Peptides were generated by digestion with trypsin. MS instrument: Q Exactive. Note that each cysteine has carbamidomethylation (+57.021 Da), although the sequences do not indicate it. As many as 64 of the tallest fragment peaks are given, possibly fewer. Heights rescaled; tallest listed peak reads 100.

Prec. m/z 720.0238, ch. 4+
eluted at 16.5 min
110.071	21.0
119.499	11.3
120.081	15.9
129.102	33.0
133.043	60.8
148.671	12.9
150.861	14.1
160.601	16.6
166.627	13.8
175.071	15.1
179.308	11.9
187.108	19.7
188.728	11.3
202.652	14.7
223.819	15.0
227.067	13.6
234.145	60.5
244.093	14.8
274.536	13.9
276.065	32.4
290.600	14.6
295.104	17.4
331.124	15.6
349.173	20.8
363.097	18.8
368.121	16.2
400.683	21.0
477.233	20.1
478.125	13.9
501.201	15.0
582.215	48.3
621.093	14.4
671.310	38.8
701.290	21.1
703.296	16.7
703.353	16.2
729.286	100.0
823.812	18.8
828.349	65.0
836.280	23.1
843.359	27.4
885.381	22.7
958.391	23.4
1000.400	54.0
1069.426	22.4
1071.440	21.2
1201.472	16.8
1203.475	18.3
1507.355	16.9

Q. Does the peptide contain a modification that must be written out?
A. No.

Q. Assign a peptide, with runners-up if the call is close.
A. DVDHDFVGDACDSDQDQDGDGHQDSK
Estimated probability: 0.99

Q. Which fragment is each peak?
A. 729.286 is b6, 828.349 is b7, 133.043 is imm(C(cam)), 234.145 is y2, 1000.400 is b9, 582.215 is b5, 671.310 is y6, 129.102 is y1-H2O, 276.065 is internal-CD, 843.359 is y8, 958.391 is y9, 885.381 is b8, 1069.426 is y10-NH3, 1071.440 is b10, 701.290 is a6, 110.071 is imm(H), 349.173 is y3, 477.233 is y4, 187.108 is a2, 363.097 is internal-CDS, 823.812 is y15++, 1201.472 is y11, 368.121 is internal-DHD, 120.081 is imm(F), 331.124 is internal-SDQ, 244.093 is internal-DQ, 478.125 is internal-CDSD